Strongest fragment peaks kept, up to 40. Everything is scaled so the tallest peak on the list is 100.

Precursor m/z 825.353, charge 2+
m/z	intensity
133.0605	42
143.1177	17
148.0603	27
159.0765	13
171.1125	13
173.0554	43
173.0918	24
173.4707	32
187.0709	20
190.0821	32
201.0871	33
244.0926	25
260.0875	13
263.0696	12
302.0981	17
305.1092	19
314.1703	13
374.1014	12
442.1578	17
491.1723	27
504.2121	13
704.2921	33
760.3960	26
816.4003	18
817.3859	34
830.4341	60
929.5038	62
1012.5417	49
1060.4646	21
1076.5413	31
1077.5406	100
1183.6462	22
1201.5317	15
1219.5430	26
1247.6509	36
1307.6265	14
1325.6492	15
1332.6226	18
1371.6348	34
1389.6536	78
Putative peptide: AELQDM(ox)INEVDADGN
ID confidence: almost certain
Alternatives: none in contention
Mods: oxidation on M6; Elemental formula: C65H104N18O30S; Calculated mass: 1648.6886 Da; Explained intensity: 33%; Bond coverage: 9 of 14; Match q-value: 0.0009; Source protein: Calmodulin-1 (CALM1, P0DP23); Protein positions: 47-61; Protein's organism: Homo sapiens; Residues the ladder does not order: A1-E2, Q4-M6, N8-E9, D11-A12
Interpreted peaks: [(133.0605, "y1"), (190.0821, "y2"), (305.1092, "y3"), (491.1723, "y5"), (201.0871, "b2"), (314.1703, "b3"), (704.2921, "b6"), (817.3859, "b7"), (1060.4646, "b9"), (173.0554, "y2-NH3"), (173.0918, "a2"), (244.0926, "ADG internal"), (302.0981, "DAD internal"), (504.2121, "LQDM(ox) internal")]

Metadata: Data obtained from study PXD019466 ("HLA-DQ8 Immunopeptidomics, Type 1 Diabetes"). Sample organism: Homo sapiens. Conditions of this sample: material: B lymphoblastoid cells (EBV-transformed), HLA-DQ8 immunopurified peptides; extract: anti-HLA-DQ immunoaffinity, acid elution. The peptides were measured without protease digestion. MS used: Orbitrap Fusion.